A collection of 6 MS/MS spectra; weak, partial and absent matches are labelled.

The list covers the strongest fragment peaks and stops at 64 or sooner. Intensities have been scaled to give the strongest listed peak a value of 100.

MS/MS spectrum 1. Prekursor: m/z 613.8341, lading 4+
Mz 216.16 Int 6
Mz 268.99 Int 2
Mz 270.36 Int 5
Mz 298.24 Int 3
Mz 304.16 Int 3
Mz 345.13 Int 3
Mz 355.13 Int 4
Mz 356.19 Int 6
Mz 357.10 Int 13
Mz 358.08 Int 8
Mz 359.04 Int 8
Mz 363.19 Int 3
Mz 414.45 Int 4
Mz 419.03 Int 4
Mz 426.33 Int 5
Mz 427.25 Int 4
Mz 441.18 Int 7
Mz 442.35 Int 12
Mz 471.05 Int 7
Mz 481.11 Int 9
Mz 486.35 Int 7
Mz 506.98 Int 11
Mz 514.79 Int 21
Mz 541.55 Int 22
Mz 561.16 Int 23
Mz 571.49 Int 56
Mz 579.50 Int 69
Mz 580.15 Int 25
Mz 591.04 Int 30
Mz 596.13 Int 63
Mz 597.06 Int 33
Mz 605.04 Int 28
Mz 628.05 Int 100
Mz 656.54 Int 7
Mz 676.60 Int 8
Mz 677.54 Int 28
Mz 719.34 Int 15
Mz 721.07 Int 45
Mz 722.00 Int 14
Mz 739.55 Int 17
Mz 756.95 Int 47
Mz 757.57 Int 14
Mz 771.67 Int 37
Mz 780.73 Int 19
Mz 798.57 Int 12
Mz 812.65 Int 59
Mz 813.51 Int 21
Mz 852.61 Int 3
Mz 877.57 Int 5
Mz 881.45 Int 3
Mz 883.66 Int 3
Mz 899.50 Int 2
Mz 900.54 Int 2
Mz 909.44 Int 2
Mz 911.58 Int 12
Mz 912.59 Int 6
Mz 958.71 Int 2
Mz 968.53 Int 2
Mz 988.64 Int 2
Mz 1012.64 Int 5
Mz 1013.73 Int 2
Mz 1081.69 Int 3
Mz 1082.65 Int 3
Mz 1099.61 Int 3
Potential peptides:
#1 IALQDKEITSVLSNLHE(+57.02)SNKR: 25%
#2 IALQDKEITSVLSNLHESNK(+57.02)R: 25%
#3 IALQDKEITSVLSNLH(+57.02)ESNKR: 20%
#4 other: 30%
Precursor neutral mass: 2451.307 Da
Peak annotations for the leading candidate:
Mz 216.16 Int 6 = unknown
Mz 268.99 Int 2 = unknown
Mz 270.36 Int 5 = a3
Mz 298.24 Int 3 = b3
Mz 304.16 Int 3 = unknown
Mz 345.13 Int 3 = unknown
Mz 355.13 Int 4 = unknown
Mz 356.19 Int 6 = unknown
Mz 357.10 Int 13 = unknown
Mz 358.08 Int 8 = unknown
Mz 359.04 Int 8 = unknown
Mz 363.19 Int 3 = unknown
Mz 414.45 Int 4 = unknown
Mz 419.03 Int 4 = unknown
Mz 426.33 Int 5 = b4
Mz 427.25 Int 4 = unknown
Mz 441.18 Int 7 = unknown
Mz 442.35 Int 12 = unknown
Mz 471.05 Int 7 = unknown
Mz 481.11 Int 9 = y12+++
Mz 486.35 Int 7 = y4-H2O
Mz 506.98 Int 11 = b9++
Mz 514.79 Int 21 = y13+++
Mz 541.55 Int 22 = b10-H2O++ or b5
Mz 561.16 Int 23 = unknown
Mz 571.49 Int 56 = y9++
Mz 579.50 Int 69 = unknown
Mz 580.15 Int 25 = unknown
Mz 591.04 Int 30 = b11-H2O++
Mz 596.13 Int 63 = unknown
Mz 597.06 Int 33 = unknown
Mz 605.04 Int 28 = unknown
Mz 628.05 Int 100 = y10++
Mz 656.54 Int 7 = b12++
Mz 676.60 Int 8 = y17+++
Mz 677.54 Int 28 = y11++
Mz 719.34 Int 15 = y18+++
Mz 721.07 Int 45 = y12++
Mz 722.00 Int 14 = unknown
Mz 739.55 Int 17 = unknown
Mz 756.95 Int 47 = b14++ or y19+++
Mz 757.57 Int 14 = unknown
Mz 771.67 Int 37 = y13++
Mz 780.73 Int 19 = y20+++
Mz 798.57 Int 12 = b7
Mz 812.65 Int 59 = unknown
Mz 813.51 Int 21 = unknown
Mz 852.61 Int 3 = unknown
Mz 877.57 Int 5 = unknown
Mz 881.45 Int 3 = unknown
Mz 883.66 Int 3 = unknown
Mz 899.50 Int 2 = unknown
Mz 900.54 Int 2 = unknown
Mz 909.44 Int 2 = unknown
Mz 911.58 Int 12 = b8
Mz 912.59 Int 6 = b8 iso1
Mz 958.71 Int 2 = unknown
Mz 968.53 Int 2 = unknown
Mz 988.64 Int 2 = unknown
Mz 1012.64 Int 5 = b9
Mz 1013.73 Int 2 = b9 iso1
Mz 1081.69 Int 3 = unknown
Mz 1082.65 Int 3 = unknown
Mz 1099.61 Int 3 = b10

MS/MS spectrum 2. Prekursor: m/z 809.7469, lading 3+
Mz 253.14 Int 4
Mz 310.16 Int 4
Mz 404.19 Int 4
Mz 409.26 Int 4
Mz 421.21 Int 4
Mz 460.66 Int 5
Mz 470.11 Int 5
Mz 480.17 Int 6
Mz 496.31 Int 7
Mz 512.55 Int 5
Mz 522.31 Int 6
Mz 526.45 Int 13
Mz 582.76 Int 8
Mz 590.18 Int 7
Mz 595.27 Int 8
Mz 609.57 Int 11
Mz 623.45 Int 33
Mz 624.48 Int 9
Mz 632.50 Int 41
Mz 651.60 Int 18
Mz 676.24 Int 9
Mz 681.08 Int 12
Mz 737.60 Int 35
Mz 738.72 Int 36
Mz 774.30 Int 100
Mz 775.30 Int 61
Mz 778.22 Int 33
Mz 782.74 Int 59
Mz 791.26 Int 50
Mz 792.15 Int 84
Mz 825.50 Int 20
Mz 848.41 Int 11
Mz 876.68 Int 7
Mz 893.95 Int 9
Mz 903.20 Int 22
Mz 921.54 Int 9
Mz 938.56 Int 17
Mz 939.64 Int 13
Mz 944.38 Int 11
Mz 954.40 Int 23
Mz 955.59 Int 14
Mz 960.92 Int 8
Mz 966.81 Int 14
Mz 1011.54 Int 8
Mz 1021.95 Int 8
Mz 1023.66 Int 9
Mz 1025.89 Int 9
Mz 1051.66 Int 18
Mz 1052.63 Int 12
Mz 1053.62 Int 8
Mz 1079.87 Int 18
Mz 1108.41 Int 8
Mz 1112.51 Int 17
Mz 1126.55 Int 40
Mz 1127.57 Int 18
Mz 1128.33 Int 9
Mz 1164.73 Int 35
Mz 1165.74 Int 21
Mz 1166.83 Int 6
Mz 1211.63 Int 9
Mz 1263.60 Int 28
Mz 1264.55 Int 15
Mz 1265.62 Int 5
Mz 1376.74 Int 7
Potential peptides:
#1 LRPEQLSNIIHD(+57.02)ESDTISFR: 45%
#2 LRPEQLSNIIHDE(+57.02)SDTISFR: 30%
#3 other: 25%
Precursor neutral mass: 2426.219 Da
Peak annotations for the leading candidate:
Mz 253.14 Int 4 = b2-NH3
Mz 310.16 Int 4 = unknown
Mz 404.19 Int 4 = unknown
Mz 409.26 Int 4 = y3
Mz 421.21 Int 4 = unknown
Mz 460.66 Int 5 = unknown
Mz 470.11 Int 5 = b8++
Mz 480.17 Int 6 = unknown
Mz 496.31 Int 7 = b4
Mz 512.55 Int 5 = unknown
Mz 522.31 Int 6 = y4
Mz 526.45 Int 13 = b9++
Mz 582.76 Int 8 = b10++
Mz 590.18 Int 7 = unknown
Mz 595.27 Int 8 = unknown
Mz 609.57 Int 11 = unknown
Mz 623.45 Int 33 = y5
Mz 624.48 Int 9 = unknown
Mz 632.50 Int 41 = y10++
Mz 651.60 Int 18 = b11++
Mz 676.24 Int 9 = unknown
Mz 681.08 Int 12 = unknown
Mz 737.60 Int 35 = b12++
Mz 738.72 Int 36 = unknown
Mz 774.30 Int 100 = unknown
Mz 775.30 Int 61 = unknown
Mz 778.22 Int 33 = unknown
Mz 782.74 Int 59 = unknown
Mz 791.26 Int 50 = unknown
Mz 792.15 Int 84 = unknown
Mz 825.50 Int 20 = y7
Mz 848.41 Int 11 = unknown
Mz 876.68 Int 7 = unknown
Mz 893.95 Int 9 = unknown
Mz 903.20 Int 22 = b15++
Mz 921.54 Int 9 = b8-NH3
Mz 938.56 Int 17 = b8
Mz 939.64 Int 13 = b8 iso1
Mz 944.38 Int 11 = unknown
Mz 954.40 Int 23 = y8
Mz 955.59 Int 14 = y8 iso1
Mz 960.92 Int 8 = unknown
Mz 966.81 Int 14 = y16++
Mz 1011.54 Int 8 = unknown
Mz 1021.95 Int 8 = unknown
Mz 1023.66 Int 9 = a9
Mz 1025.89 Int 9 = unknown
Mz 1051.66 Int 18 = b9
Mz 1052.63 Int 12 = b9 iso1
Mz 1053.62 Int 8 = unknown
Mz 1079.87 Int 18 = y18++
Mz 1108.41 Int 8 = unknown
Mz 1112.51 Int 17 = unknown
Mz 1126.55 Int 40 = y9
Mz 1127.57 Int 18 = y9 iso1
Mz 1128.33 Int 9 = unknown
Mz 1164.73 Int 35 = b10
Mz 1165.74 Int 21 = b10 iso1
Mz 1166.83 Int 6 = unknown
Mz 1211.63 Int 9 = unknown
Mz 1263.60 Int 28 = y10
Mz 1264.55 Int 15 = y10 iso1
Mz 1265.62 Int 5 = unknown
Mz 1376.74 Int 7 = y11

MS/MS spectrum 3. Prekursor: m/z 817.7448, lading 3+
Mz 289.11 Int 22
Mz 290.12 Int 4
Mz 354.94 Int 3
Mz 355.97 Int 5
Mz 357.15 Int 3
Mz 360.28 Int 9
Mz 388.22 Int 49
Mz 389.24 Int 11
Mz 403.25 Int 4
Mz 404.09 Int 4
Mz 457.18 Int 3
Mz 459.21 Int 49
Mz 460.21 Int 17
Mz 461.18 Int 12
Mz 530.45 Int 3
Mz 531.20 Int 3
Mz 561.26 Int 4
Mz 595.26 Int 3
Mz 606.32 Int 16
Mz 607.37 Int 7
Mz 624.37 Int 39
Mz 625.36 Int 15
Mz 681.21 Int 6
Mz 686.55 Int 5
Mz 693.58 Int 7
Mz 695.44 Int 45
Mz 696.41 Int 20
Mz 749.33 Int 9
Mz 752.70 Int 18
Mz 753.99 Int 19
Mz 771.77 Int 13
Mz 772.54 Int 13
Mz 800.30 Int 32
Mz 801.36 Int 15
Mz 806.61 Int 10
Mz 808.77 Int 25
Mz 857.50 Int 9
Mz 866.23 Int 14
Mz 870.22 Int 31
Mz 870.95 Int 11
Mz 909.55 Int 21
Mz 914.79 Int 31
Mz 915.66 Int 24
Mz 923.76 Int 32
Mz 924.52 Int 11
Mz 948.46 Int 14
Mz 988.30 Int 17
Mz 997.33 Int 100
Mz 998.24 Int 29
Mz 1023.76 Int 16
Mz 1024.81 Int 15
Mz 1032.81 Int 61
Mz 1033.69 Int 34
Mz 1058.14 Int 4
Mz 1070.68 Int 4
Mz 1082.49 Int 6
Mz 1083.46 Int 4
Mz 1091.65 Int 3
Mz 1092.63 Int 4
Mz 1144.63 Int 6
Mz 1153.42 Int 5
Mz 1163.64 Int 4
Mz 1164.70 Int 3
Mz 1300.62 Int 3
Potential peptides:
#1 (+27.99)-YPVAFDNINTHIETLAYNSLK: 85%
#2 other: 15%
Calculated monoisotopic mass: 2450.2118 Da | Precursor neutral mass: 2450.213 Da
Peak annotations:
Mz 289.11 Int 22 = b2
Mz 290.12 Int 4 = unknown
Mz 354.94 Int 3 = unknown
Mz 355.97 Int 5 = unknown
Mz 357.15 Int 3 = unknown
Mz 360.28 Int 9 = a3
Mz 388.22 Int 49 = b3
Mz 389.24 Int 11 = b3 iso1
Mz 403.25 Int 4 = unknown
Mz 404.09 Int 4 = unknown
Mz 457.18 Int 3 = unknown
Mz 459.21 Int 49 = b4
Mz 460.21 Int 17 = b4 iso1
Mz 461.18 Int 12 = unknown
Mz 530.45 Int 3 = unknown
Mz 531.20 Int 3 = unknown
Mz 561.26 Int 4 = unknown
Mz 595.26 Int 3 = unknown
Mz 606.32 Int 16 = b5
Mz 607.37 Int 7 = unknown
Mz 624.37 Int 39 = y5
Mz 625.36 Int 15 = y5 iso1
Mz 681.21 Int 6 = unknown
Mz 686.55 Int 5 = y12-H2O++
Mz 693.58 Int 7 = unknown
Mz 695.44 Int 45 = y6
Mz 696.41 Int 20 = y6 iso1
Mz 749.33 Int 9 = unknown
Mz 752.70 Int 18 = y13++
Mz 753.99 Int 19 = unknown
Mz 771.77 Int 13 = b13++
Mz 772.54 Int 13 = unknown
Mz 800.30 Int 32 = unknown
Mz 801.36 Int 15 = unknown
Mz 806.61 Int 10 = unknown
Mz 808.77 Int 25 = y14++
Mz 857.50 Int 9 = unknown
Mz 866.23 Int 14 = y15++
Mz 870.22 Int 31 = b15-H2O++
Mz 870.95 Int 11 = unknown
Mz 909.55 Int 21 = y8
Mz 914.79 Int 31 = b16++
Mz 915.66 Int 24 = unknown
Mz 923.76 Int 32 = y16++
Mz 924.52 Int 11 = unknown
Mz 948.46 Int 14 = b8
Mz 988.30 Int 17 = unknown
Mz 997.33 Int 100 = y17++
Mz 998.24 Int 29 = unknown
Mz 1023.76 Int 16 = y18-H2O++
Mz 1024.81 Int 15 = unknown
Mz 1032.81 Int 61 = y18++
Mz 1033.69 Int 34 = unknown
Mz 1058.14 Int 4 = unknown
Mz 1070.68 Int 4 = unknown
Mz 1082.49 Int 6 = unknown
Mz 1083.46 Int 4 = unknown
Mz 1091.65 Int 3 = unknown
Mz 1092.63 Int 4 = unknown
Mz 1144.63 Int 6 = unknown
Mz 1153.42 Int 5 = unknown
Mz 1163.64 Int 4 = b10
Mz 1164.70 Int 3 = b10 iso1
Mz 1300.62 Int 3 = b11

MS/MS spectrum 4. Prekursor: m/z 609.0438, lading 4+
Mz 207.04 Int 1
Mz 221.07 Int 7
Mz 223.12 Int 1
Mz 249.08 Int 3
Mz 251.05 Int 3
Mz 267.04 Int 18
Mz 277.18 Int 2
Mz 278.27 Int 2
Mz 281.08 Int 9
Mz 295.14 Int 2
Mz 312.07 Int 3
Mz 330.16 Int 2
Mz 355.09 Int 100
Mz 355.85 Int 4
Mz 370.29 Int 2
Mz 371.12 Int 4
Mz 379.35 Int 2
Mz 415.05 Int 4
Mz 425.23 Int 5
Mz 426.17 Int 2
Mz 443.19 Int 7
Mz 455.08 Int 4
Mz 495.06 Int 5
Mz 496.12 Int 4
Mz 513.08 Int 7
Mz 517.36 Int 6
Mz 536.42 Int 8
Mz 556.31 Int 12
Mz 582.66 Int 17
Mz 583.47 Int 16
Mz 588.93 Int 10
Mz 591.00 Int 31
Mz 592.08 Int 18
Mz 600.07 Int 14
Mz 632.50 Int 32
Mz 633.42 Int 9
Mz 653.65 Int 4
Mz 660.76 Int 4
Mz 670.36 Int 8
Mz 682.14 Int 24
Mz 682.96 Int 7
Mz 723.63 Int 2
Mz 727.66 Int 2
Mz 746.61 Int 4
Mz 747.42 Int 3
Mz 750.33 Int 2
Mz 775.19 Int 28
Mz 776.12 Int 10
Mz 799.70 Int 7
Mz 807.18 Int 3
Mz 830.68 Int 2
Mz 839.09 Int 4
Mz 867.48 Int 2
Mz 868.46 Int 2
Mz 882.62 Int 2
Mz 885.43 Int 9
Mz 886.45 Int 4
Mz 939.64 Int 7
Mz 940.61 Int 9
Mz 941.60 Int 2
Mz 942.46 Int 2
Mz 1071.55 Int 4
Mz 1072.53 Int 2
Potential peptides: no peptide assigned
Precursor neutral mass: 2432.146 Da

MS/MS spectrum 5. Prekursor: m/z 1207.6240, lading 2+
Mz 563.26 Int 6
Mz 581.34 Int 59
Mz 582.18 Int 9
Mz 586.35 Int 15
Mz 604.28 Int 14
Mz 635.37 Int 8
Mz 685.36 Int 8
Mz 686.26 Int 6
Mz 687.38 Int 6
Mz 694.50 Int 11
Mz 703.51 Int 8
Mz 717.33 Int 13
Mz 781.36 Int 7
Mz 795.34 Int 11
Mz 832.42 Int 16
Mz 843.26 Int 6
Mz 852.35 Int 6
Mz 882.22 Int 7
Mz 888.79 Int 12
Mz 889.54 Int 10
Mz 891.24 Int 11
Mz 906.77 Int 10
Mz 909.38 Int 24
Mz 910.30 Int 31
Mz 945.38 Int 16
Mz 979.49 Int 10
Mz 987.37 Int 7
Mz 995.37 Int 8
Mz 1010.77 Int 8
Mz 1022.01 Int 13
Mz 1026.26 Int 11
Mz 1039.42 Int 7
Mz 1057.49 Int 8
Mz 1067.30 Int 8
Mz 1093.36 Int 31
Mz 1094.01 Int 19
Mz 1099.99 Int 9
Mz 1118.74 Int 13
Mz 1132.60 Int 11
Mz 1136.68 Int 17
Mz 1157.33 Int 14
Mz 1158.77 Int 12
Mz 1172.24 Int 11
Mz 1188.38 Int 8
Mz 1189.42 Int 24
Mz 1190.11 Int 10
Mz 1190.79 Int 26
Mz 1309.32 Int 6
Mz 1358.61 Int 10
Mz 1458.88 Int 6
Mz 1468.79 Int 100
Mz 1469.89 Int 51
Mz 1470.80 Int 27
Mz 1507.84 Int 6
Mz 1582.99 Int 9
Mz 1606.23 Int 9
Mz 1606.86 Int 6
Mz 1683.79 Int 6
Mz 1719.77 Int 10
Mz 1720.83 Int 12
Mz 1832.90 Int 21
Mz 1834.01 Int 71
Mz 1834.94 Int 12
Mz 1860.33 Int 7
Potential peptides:
#1 VEPETFEIPQAHEIVIPSYSK with an M+1 precursor: 99%
Calculated monoisotopic mass: 2412.2213 Da | Precursor neutral mass: 2413.233 Da (M+1 peak)
Peak annotations:
Mz 563.26 Int 6 = y5-H2O
Mz 581.34 Int 59 = y5
Mz 582.18 Int 9 = y5 iso1
Mz 586.35 Int 15 = unknown
Mz 604.28 Int 14 = unknown
Mz 635.37 Int 8 = unknown
Mz 685.36 Int 8 = b6-H2O
Mz 686.26 Int 6 = unknown
Mz 687.38 Int 6 = unknown
Mz 694.50 Int 11 = y6
Mz 703.51 Int 8 = unknown
Mz 717.33 Int 13 = unknown
Mz 781.36 Int 7 = unknown
Mz 795.34 Int 11 = unknown
Mz 832.42 Int 16 = b7
Mz 843.26 Int 6 = unknown
Mz 852.35 Int 6 = unknown
Mz 882.22 Int 7 = unknown
Mz 888.79 Int 12 = unknown
Mz 889.54 Int 10 = y8-NH3
Mz 891.24 Int 11 = unknown
Mz 906.77 Int 10 = unknown
Mz 909.38 Int 24 = unknown
Mz 910.30 Int 31 = unknown
Mz 945.38 Int 16 = b8
Mz 979.49 Int 10 = unknown
Mz 987.37 Int 7 = unknown
Mz 995.37 Int 8 = unknown
Mz 1010.77 Int 8 = unknown
Mz 1022.01 Int 13 = unknown
Mz 1026.26 Int 11 = unknown
Mz 1039.42 Int 7 = unknown
Mz 1057.49 Int 8 = unknown
Mz 1067.30 Int 8 = unknown
Mz 1093.36 Int 31 = y19++
Mz 1094.01 Int 19 = unknown
Mz 1099.99 Int 9 = unknown
Mz 1118.74 Int 13 = unknown
Mz 1132.60 Int 11 = unknown
Mz 1136.68 Int 17 = unknown
Mz 1157.33 Int 14 = unknown
Mz 1158.77 Int 12 = unknown
Mz 1172.24 Int 11 = unknown
Mz 1188.38 Int 8 = unknown
Mz 1189.42 Int 24 = unknown
Mz 1190.11 Int 10 = unknown
Mz 1190.79 Int 26 = unknown
Mz 1309.32 Int 6 = unknown
Mz 1358.61 Int 10 = unknown
Mz 1458.88 Int 6 = unknown
Mz 1468.79 Int 100 = y13
Mz 1469.89 Int 51 = y13 iso1
Mz 1470.80 Int 27 = unknown
Mz 1507.84 Int 6 = b13
Mz 1582.99 Int 9 = unknown
Mz 1606.23 Int 9 = unknown
Mz 1606.86 Int 6 = unknown
Mz 1683.79 Int 6 = unknown
Mz 1719.77 Int 10 = b15
Mz 1720.83 Int 12 = b15 iso1
Mz 1832.90 Int 21 = b16
Mz 1834.01 Int 71 = unknown
Mz 1834.94 Int 12 = unknown
Mz 1860.33 Int 7 = unknown

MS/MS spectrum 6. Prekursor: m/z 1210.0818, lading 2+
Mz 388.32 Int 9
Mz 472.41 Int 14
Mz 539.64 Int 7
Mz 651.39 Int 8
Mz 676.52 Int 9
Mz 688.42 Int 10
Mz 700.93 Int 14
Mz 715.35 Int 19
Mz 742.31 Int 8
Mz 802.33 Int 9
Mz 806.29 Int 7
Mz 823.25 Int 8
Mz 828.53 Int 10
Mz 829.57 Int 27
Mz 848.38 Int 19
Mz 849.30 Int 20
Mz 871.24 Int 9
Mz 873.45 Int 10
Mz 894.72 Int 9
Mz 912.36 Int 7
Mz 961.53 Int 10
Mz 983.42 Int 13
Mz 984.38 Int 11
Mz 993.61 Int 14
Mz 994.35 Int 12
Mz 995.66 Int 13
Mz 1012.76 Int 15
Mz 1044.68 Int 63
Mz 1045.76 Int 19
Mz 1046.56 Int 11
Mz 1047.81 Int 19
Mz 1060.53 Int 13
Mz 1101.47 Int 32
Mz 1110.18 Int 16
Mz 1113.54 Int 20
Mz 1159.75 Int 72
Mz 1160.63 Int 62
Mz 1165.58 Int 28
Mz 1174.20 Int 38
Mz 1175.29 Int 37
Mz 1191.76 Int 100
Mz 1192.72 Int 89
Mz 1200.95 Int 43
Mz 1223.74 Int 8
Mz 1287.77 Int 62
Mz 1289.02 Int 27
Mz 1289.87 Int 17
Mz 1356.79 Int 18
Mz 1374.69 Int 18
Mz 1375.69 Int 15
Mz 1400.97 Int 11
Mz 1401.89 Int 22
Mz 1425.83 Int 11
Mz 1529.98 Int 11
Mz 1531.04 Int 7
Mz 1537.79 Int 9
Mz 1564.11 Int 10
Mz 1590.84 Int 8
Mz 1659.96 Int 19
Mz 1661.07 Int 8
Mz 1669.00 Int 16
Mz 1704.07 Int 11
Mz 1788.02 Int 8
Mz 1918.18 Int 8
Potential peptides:
#1 ESGVEEEEELKDSEINEILAR with an M+1 precursor: 99%
Calculated monoisotopic mass: 2417.1446 Da | Precursor neutral mass: 2418.149 Da (M+1 peak)
Peak annotations:
Mz 388.32 Int 9 = unknown
Mz 472.41 Int 14 = y4
Mz 539.64 Int 7 = unknown
Mz 651.39 Int 8 = unknown
Mz 676.52 Int 9 = unknown
Mz 688.42 Int 10 = unknown
Mz 700.93 Int 14 = y12++
Mz 715.35 Int 19 = y6
Mz 742.31 Int 8 = b7-H2O
Mz 802.33 Int 9 = unknown
Mz 806.29 Int 7 = unknown
Mz 823.25 Int 8 = unknown
Mz 828.53 Int 10 = y7
Mz 829.57 Int 27 = unknown
Mz 848.38 Int 19 = unknown
Mz 849.30 Int 20 = unknown
Mz 871.24 Int 9 = unknown
Mz 873.45 Int 10 = unknown
Mz 894.72 Int 9 = y15++
Mz 912.36 Int 7 = unknown
Mz 961.53 Int 10 = unknown
Mz 983.42 Int 13 = unknown
Mz 984.38 Int 11 = unknown
Mz 993.61 Int 14 = unknown
Mz 994.35 Int 12 = unknown
Mz 995.66 Int 13 = unknown
Mz 1012.76 Int 15 = unknown
Mz 1044.68 Int 63 = y9
Mz 1045.76 Int 19 = y9 iso1
Mz 1046.56 Int 11 = unknown
Mz 1047.81 Int 19 = unknown
Mz 1060.53 Int 13 = unknown
Mz 1101.47 Int 32 = y19++
Mz 1110.18 Int 16 = unknown
Mz 1113.54 Int 20 = b10-H2O
Mz 1159.75 Int 72 = y10
Mz 1160.63 Int 62 = y10 iso1
Mz 1165.58 Int 28 = unknown
Mz 1174.20 Int 38 = unknown
Mz 1175.29 Int 37 = unknown
Mz 1191.76 Int 100 = unknown
Mz 1192.72 Int 89 = unknown
Mz 1200.95 Int 43 = p-H2O++
Mz 1223.74 Int 8 = unknown
Mz 1287.77 Int 62 = y11
Mz 1289.02 Int 27 = unknown
Mz 1289.87 Int 17 = unknown
Mz 1356.79 Int 18 = unknown
Mz 1374.69 Int 18 = b12
Mz 1375.69 Int 15 = b12 iso1
Mz 1400.97 Int 11 = y12
Mz 1401.89 Int 22 = unknown
Mz 1425.83 Int 11 = unknown
Mz 1529.98 Int 11 = y13
Mz 1531.04 Int 7 = y13 iso1
Mz 1537.79 Int 9 = unknown
Mz 1564.11 Int 10 = unknown
Mz 1590.84 Int 8 = b14
Mz 1659.96 Int 19 = unknown
Mz 1661.07 Int 8 = unknown
Mz 1669.00 Int 16 = unknown
Mz 1704.07 Int 11 = unknown
Mz 1788.02 Int 8 = y15
Mz 1918.18 Int 8 = unknown

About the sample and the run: The sample originates from Saccharomyces cerevisiae. The study asks whether the histone H3K4 methyltransferase complex SET1C/COMPASS interacts with and methylates the SWI/SNF remodeler subunit Snf2 in vivo. GFP-tagged Snf2 was affinity-purified with GFP nanobodies from wild-type and set1 deletion yeast strains (three biological replicates each, plus untagged controls), and co-purifying proteins and modifications were identified by LC-MS/MS. Protease for the digest: trypsin. Instrument for these spectra: Orbitrap Fusion. Fragment masses are of low resolution, good to about 0.5 m/z.